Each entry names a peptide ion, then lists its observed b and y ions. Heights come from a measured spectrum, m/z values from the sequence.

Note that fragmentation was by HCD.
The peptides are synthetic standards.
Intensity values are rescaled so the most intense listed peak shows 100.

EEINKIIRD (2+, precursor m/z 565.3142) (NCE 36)
134.04,2% "y1"
259.09,54% "b2"
290.15,16% "y2"
322.71,5% "y5(2+)"
372.18,3% "b3"
379.73,17% "y6(2+)"
403.23,44% "y3"
436.27,11% "y7(2+)"
498.80,7% "b8(2+)"
500.79,7% "y8(2+)"
516.31,73% "y4"
644.41,56% "y5"
727.40,2% "b6"
758.45,100% "y6"
871.54,46% "y7"
1000.58,3% "y8"

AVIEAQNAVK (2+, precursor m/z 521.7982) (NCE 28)
147.11,10% "y1"
171.11,57% "b2"
246.18,5% "y2"
284.20,14% "b3"
315.68,1% "y6(2+)"
317.22,4% "y3"
380.20,1% "y7(2+)"
413.24,5% "b4"
431.26,9% "y4"
436.75,44% "y8(2+)"
486.28,1% "y9(2+)"
559.32,15% "y5"
612.34,1% "b6"
630.36,83% "y6"
726.38,5% "b7"
759.40,100% "y7"
797.42,1% "b8"
872.48,89% "y8"
896.48,1% "b9"
971.55,1% "y9"

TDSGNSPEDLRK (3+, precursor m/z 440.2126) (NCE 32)
147.11,21% "y1"
217.08,51% "b2"
379.21,48% "y6(2+)"
416.30,31% "y3"
422.73,30% "y7(2+)"
479.75,7% "y8(2+)"
508.26,29% "y9(2+)"
531.32,13% "y4"
551.78,98% "y10(2+)"
609.29,36% "y11(2+)"
660.37,22% "y5"
757.42,100% "y6"
844.45,29% "y7"

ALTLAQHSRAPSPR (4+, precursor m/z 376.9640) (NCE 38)
175.12,17% "y1"
185.13,13% "b2"
228.63,1% "y4(2+)"
272.17,9% "y2"
286.18,2% "b3"
303.17,3% "y8(3+)"
342.20,2% "y6(2+)"
359.20,3% "y3"
369.53,2% "y10(3+)"
385.72,18% "y7(2+)"
407.23,1% "y11(3+)"
454.25,30% "y8(2+)"
456.26,21% "y4"
518.28,22% "y9(2+)"
527.29,18% "y5"
553.79,100% "y10(2+)"
610.34,17% "y11(2+)"
660.86,7% "y12(2+)"
665.86,4% "b13(2+)"
683.39,1% "y6"
770.43,1% "y7"